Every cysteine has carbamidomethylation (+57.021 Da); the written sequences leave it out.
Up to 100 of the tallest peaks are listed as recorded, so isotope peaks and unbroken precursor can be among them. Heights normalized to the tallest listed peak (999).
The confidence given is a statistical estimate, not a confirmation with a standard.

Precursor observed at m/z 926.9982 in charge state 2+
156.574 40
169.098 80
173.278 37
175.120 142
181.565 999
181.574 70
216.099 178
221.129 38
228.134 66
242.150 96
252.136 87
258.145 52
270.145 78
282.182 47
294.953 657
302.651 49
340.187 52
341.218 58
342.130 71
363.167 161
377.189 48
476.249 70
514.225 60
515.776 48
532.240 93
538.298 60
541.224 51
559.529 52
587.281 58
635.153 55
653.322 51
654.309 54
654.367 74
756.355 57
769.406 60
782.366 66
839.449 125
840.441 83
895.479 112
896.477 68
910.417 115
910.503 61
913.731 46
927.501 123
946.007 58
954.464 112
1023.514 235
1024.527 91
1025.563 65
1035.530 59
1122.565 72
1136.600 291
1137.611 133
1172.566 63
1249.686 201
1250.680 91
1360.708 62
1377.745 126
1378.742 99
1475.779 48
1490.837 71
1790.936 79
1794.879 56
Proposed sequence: TNFLQLLLQEDIYSR
Posterior probability: 99%
Formula: C84H133N21O26; Precursor mass error: +4.7 ppm; Explained intensity: 33%; Bonds covered: 11 of 14; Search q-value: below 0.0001; From protein: Nucleoporin NUP120 (NUP120, P35729); Species: Saccharomyces cerevisiae; Precursor neutral mass: 1851.982 Da; Residues the ladder does not order: T1-N2, I12-S14
Fragment annotation: 175.120 -> y1 | 216.099 -> b2 | 363.167 -> b3 | 476.249 -> b4 | 538.298 -> y4 | 587.281 -> b5-NH3 | 653.322 -> y5 | 782.366 -> y6 | 910.417 -> y7 | 1023.514 -> y8 | 1136.600 -> y9 | 1137.611 -> y9 isotope | 1249.686 -> y10 | 1250.680 -> y10 isotope | 1360.708 -> y11-NH3 | 1377.745 -> y11 | 1378.742 -> y11 isotope | 1490.837 -> y12

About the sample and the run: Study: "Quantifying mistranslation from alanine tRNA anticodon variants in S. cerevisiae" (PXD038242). The sample material stems from Saccharomyces cerevisiae. Conditions of this sample: material: cells; medium: medium lacking leucine and uracil. Digest: trypsin. Instrument = Orbitrap Eclipse; fragmentation = HCD.